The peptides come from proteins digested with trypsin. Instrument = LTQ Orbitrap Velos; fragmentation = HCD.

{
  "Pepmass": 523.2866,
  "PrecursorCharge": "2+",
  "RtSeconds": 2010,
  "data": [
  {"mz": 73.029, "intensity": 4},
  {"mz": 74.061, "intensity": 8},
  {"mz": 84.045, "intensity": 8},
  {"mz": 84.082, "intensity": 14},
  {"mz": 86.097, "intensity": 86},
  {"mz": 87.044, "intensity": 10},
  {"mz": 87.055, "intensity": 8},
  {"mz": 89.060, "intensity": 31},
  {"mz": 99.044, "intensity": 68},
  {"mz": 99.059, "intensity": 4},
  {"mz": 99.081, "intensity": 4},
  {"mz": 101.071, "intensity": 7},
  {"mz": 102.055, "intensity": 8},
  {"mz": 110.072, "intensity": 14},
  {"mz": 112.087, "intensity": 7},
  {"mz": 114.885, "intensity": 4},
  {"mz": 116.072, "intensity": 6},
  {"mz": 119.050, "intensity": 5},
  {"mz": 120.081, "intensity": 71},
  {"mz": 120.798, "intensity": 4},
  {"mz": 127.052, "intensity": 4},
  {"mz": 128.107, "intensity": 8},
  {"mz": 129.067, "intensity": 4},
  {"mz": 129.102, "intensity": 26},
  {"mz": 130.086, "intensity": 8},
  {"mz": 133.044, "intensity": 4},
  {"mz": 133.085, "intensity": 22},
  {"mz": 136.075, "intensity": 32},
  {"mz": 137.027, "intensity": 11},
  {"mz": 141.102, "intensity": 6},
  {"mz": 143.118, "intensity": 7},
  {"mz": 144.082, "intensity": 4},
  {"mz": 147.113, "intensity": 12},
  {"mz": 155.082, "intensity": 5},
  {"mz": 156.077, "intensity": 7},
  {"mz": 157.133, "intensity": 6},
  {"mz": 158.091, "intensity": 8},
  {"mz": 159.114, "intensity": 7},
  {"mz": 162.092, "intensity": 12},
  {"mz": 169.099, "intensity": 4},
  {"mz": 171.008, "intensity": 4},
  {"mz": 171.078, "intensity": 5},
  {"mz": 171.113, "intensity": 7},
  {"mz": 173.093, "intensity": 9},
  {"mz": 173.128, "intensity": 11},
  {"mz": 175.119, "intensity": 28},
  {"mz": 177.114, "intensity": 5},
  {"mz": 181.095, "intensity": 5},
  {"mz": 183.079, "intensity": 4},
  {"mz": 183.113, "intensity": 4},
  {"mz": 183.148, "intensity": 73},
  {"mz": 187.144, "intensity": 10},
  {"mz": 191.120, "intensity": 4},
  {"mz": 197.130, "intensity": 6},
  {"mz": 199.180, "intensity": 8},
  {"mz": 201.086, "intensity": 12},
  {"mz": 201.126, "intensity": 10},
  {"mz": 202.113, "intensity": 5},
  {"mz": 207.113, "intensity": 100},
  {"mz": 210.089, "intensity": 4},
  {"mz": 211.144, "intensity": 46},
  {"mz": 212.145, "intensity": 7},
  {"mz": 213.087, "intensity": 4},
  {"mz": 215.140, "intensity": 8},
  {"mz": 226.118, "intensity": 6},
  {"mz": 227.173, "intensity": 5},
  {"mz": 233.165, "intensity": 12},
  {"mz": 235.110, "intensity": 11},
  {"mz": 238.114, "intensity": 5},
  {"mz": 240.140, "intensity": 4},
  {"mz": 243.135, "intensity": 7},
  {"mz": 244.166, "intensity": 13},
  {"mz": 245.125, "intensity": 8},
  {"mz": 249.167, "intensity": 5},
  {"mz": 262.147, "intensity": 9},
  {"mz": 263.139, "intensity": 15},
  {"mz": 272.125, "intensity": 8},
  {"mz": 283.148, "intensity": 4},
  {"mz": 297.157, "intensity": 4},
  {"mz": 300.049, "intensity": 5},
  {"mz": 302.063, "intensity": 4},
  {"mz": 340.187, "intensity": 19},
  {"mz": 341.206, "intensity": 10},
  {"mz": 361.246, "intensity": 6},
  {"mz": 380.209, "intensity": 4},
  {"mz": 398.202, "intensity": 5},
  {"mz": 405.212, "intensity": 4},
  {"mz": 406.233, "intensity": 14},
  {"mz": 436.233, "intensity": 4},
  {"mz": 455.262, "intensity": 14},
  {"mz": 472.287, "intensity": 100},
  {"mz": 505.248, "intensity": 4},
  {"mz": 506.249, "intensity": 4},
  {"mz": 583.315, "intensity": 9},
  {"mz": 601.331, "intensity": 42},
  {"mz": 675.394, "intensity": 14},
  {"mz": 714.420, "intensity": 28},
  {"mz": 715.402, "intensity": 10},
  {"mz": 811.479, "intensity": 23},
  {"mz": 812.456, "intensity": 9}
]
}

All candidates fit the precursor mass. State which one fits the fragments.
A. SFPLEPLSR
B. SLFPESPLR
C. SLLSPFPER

A: SFPLEPLSR. Counting the matched b and y ions gives 8 for A, 4 for B and 2 for C.

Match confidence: 99%
Ion assignments: 84.05 (imm. E-H2O); 86.10 (imm. L/I); 102.06 (imm. E); 112.09 (imm. R-NH3); 120.08 (imm. F); 158.09 (y1-NH3); 175.12 (y1); 207.11 (a2); 235.11 (b2); 245.13 (y2-NH3); 262.15 (y2); 340.19 (int PLE); 406.23 (y7++); 455.26 (y4-NH3); 472.29 (y4); 583.32 (y5-H2O); 601.33 (y5); 714.42 (y6); 811.48 (y7)